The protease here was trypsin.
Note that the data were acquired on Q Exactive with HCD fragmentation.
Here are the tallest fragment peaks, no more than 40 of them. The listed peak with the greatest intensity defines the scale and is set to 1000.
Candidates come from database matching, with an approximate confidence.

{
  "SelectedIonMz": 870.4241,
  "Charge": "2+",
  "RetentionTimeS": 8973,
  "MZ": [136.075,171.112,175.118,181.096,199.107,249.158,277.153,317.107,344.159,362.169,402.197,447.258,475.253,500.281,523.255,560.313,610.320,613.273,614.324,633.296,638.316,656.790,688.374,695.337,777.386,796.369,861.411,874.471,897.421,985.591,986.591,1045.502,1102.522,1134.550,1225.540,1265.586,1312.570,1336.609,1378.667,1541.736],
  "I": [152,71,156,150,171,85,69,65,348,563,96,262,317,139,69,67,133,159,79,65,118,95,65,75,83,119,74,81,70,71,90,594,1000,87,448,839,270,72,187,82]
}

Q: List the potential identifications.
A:
#1 PTYIYGPGNYNPVER [0.99]

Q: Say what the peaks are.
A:
* 136.075 = immonium Y
* 171.112 = a2
* 175.118 = y1
* 181.096 = b2-H2O
* 199.107 = b2
* 249.158 = internal YI-CO
* 277.153 = internal YI
* 344.159 = b3-H2O
* 362.169 = b3
* 447.258 = a4
* 475.253 = b4
* 500.281 = y4
* 523.255 = y9++
* 610.320 = a5
* 614.324 = y5
* 633.296 = y11++
* 638.316 = b5
* 695.337 = b6
* 777.386 = y6
* 861.411 = parent-H2O++
* 1045.502 = y9
* 1102.522 = y10
* 1265.586 = y11
* 1378.667 = y12
* 1541.736 = y13

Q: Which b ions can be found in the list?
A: b2, b3, b4, b5 and b6.